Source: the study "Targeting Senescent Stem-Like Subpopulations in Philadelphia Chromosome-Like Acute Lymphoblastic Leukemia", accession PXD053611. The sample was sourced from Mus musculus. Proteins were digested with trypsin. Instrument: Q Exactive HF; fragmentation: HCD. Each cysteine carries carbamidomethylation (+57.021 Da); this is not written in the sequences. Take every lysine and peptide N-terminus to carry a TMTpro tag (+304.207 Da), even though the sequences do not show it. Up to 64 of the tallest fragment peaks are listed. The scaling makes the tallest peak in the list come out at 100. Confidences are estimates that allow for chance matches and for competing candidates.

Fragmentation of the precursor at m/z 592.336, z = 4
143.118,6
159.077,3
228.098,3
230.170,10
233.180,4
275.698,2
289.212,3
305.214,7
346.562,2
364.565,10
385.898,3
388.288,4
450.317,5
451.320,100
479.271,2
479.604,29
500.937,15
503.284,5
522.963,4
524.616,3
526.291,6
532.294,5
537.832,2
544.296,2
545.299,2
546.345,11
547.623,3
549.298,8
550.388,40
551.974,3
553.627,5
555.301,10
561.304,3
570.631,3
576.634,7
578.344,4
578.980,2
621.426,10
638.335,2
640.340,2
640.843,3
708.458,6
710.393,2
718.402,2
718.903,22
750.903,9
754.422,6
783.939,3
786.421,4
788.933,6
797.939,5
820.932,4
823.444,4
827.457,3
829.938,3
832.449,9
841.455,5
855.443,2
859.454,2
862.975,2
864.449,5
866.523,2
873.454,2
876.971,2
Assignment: RKM[+15.9949]DETDASSAVK - 99%
Chemical formula: C81[13C]21H175N21[15N]6O33S
Calculated monoisotopic mass: 2365.3093 Da
From protein: TAR DNA-binding protein 43 (Tardbp, Q921F2)
Neutral mass: 2365.315 Da
Order not fixed by the main ion series: R1-D4, E5-D7
Assignments: y1 (451.320) | y2 (550.388) | y2^2 (275.698) | y3 (621.426) | y4 (708.458) | y6 (866.523) | b4^2 (578.344) | b4^3 (385.898) | b7^2 (750.903) | b7^3 (500.937) | b8^2 (786.421) | b8^3 (524.616) | b9^2 (829.938) | b9^3 (553.627) | b10^2 (873.454) | b9-18^2 (820.932) | b10-18^2 (864.449) | AS internal (159.077) | tag ion (305.214)